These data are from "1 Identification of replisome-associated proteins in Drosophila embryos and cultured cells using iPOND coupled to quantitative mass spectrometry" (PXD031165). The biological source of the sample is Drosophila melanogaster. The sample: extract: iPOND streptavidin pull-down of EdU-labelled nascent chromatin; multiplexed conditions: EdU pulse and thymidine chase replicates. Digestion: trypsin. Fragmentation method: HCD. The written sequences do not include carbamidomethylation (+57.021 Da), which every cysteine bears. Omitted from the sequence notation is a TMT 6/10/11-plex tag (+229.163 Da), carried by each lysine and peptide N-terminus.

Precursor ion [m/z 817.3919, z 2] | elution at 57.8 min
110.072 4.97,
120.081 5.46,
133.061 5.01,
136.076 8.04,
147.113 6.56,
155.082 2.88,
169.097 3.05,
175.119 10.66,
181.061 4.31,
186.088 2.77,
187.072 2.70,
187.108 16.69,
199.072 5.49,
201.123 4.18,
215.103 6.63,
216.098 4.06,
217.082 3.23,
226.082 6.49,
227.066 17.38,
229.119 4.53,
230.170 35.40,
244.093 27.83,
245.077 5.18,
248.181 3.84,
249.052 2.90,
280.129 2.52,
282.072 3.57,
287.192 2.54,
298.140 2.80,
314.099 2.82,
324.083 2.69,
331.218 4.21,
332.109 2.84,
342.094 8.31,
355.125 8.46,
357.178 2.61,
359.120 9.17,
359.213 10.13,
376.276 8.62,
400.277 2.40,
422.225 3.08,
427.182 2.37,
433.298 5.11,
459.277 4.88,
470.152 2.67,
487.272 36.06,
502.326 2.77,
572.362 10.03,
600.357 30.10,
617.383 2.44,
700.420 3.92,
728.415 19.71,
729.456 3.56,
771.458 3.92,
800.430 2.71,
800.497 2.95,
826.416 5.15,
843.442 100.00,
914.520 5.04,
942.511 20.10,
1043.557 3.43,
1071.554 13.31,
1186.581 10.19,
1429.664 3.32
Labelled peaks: 359.213 b1 +E; 487.272 b2 +Q; 600.357 b3 +I; 728.415 b4 +Q; 843.442 b5 +D; 942.511 b6 +V; 1071.554 b7 +E; 1186.581 b8 +D; 1429.664 b10 +QD; 187.108 y2-H2O; 826.416 b5-NH3; 331.218 a1; 459.277 a2; 572.362 a3; 700.420 a4; 914.520 a6; 1043.557 a7; 201.123 VE-CO internal; 215.103 DV internal; 216.098 QD-CO internal; 217.082 ED-CO internal; 227.066 ED-H2O internal; 229.119 VE internal; 244.093 QD internal; 245.077 ED internal; 357.178 IQD internal; 359.120 DQD internal; 230.170 tag ion
Plausible peptides:
1. EQIQDVEDQDVS (prob. 99%)
Chemical formula: C64[13C]4H109N16[15N]O29
Error: +0.7 ppm
Explained intensity: 73%
Bond coverage: 9 of 11
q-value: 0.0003